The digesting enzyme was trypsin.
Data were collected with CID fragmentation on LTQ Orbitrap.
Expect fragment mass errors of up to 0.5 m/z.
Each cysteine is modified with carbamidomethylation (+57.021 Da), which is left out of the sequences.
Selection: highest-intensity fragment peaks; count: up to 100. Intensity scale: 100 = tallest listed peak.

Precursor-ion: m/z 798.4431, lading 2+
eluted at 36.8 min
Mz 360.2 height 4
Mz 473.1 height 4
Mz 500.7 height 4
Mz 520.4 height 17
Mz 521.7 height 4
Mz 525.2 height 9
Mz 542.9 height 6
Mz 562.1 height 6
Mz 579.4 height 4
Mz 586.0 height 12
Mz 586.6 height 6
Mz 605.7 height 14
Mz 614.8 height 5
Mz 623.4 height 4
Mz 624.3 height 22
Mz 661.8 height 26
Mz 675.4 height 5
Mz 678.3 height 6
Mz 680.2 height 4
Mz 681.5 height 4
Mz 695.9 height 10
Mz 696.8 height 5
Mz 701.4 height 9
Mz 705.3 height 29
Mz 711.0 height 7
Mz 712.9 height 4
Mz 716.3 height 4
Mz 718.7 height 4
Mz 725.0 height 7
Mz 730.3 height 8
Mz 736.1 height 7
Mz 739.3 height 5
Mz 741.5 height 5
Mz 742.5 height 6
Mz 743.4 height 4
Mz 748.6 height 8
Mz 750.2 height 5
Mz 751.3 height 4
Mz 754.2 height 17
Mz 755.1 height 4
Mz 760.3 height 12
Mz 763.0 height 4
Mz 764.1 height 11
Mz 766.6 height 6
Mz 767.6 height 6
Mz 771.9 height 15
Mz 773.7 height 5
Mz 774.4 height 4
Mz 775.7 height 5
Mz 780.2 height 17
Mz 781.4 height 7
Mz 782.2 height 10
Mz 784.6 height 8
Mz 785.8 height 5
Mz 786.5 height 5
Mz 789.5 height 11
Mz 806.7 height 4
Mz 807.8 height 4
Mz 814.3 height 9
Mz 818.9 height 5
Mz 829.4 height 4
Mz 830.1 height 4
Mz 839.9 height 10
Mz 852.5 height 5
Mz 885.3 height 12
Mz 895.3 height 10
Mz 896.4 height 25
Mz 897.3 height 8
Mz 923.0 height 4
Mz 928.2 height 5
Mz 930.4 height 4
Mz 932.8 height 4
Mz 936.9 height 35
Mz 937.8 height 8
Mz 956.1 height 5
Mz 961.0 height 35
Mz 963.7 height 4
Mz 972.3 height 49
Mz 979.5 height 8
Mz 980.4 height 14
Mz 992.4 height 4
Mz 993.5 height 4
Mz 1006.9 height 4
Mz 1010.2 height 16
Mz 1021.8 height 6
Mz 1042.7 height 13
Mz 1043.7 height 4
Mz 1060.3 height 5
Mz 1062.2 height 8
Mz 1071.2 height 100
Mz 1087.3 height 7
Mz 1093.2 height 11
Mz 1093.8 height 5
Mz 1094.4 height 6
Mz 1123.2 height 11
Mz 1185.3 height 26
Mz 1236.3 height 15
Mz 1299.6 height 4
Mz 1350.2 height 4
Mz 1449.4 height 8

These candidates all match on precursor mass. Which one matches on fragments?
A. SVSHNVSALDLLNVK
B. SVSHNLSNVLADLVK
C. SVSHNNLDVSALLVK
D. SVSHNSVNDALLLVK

Answer A: SVSHNVSALDLLNVK. Count of matched b and y ions: 24 for A, 11 for B, 10 for C and 12 for D.

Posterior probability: 0.99
Explained peaks: 473.1 is y4, 586.0 is y5, 814.3 is y7, 885.3 is y8, 972.3 is y9, 1071.2 is y10, 1185.3 is y11, 661.8 is y12^2+, 705.3 is y13^2+, 711.0 is b7, 782.2 is b8, 895.3 is b9, 1010.2 is b10, 1123.2 is b11, 1236.3 is b12, 1449.4 is b14, 764.1 is b8-18